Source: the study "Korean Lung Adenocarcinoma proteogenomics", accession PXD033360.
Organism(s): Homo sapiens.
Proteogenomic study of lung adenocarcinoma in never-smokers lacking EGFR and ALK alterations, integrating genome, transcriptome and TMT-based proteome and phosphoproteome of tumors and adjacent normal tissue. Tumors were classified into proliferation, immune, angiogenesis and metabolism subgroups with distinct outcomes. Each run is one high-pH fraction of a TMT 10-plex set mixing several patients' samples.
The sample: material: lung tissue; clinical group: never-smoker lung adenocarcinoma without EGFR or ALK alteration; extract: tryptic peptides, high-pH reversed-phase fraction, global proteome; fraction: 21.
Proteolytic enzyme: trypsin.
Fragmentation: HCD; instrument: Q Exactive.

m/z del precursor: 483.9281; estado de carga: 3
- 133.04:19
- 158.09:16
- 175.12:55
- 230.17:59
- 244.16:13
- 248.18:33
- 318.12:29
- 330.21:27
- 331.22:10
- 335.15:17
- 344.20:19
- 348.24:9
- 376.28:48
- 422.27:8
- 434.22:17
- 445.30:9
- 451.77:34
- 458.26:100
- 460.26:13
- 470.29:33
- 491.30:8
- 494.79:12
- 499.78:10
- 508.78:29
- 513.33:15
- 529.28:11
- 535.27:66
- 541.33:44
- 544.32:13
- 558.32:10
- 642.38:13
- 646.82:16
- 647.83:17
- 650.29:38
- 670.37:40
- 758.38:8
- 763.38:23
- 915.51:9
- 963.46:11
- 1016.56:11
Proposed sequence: (tmt)-TRAELDTVC(cam)R 99%
Modified residues: a TMT 6/10/11-plex tag on the N-terminus and carbamidomethylation on C9 | Precursor mass error: +1.1 ppm | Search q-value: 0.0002 | From protein: HLA class II histocompatibility antigen, DQ beta 1 chain (HLA-DQB1, P01920) | Location: 103-112 | Species: Homo sapiens | Order not fixed by the main ion series: A3-E4
Identified fragments: 133.04 imm C(cam) | 158.09 y1-NH3 | 175.12 y1 | 230.17 cleaved tag | 244.16 b2++ | 318.12 y2-NH3 | 331.22 b1 | 335.15 y2 | 344.20 b4++ | 434.22 y3 | 458.26 b6++ | 470.29 b2-NH3 | 499.78 b7-H2O++ | 508.78 b7++ | 535.27 y4 | 541.33 b3-NH3 | 558.32 b8++ | 650.29 y5 | 670.37 b4-NH3 | 763.38 y6 | 915.51 b6 | 963.46 y8 | 1016.56 b7